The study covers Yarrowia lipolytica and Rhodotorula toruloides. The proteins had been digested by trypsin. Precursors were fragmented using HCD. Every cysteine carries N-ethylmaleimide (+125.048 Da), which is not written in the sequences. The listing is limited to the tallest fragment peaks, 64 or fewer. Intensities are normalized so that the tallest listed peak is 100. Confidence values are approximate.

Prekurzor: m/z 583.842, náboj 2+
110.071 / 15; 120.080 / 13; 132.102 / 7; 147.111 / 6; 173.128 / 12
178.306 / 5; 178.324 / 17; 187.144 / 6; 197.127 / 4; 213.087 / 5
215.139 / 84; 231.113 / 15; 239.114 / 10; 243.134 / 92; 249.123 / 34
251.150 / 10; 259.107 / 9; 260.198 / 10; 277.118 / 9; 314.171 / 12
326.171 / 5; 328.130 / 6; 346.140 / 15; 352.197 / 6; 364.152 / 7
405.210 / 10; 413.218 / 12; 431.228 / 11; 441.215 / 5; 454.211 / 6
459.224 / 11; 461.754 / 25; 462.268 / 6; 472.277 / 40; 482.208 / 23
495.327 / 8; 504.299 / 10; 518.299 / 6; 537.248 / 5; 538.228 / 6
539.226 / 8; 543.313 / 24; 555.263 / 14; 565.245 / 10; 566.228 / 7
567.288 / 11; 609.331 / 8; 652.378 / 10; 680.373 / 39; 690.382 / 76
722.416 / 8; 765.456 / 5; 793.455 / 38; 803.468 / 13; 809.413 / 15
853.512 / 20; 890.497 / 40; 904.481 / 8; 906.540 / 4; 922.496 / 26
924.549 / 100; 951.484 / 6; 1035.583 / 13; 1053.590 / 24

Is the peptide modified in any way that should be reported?
The answer is no.

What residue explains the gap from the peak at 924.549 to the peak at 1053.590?
The match is glutamate (E): gap 129.041, residue mass 129.043.

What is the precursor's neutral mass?
1165.669 Da, where the mass equals 2 times (m/z − 1.00728).

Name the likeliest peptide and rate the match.
- IEAGSTLHLIL, probability 0.99

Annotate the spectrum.
imm H at 110.071; y1 at 132.102; a2 at 215.139; b2 at 243.134; internal-LH at 251.150; b3 at 314.171; internal-TLH at 352.197; b8²⁺ at 405.210; b9²⁺ at 461.754; y4 at 495.327; b10²⁺ at 518.299; b8 at 809.413; y8 at 853.512; b9-H2O at 904.481; y9-H2O at 906.540; b9 at 922.496; y9 at 924.549; b10 at 1035.583; y10 at 1053.590

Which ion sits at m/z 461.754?
m/z 461.754 is b9²⁺: the first 9 residues (IEAGSTLHL), charge 2+.

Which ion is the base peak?
The m/z 924.549 peak is y9, meaning the last 9 residues (AGSTLHLIL), charge 1+.

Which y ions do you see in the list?
y1, y4, y8, y9 and y10.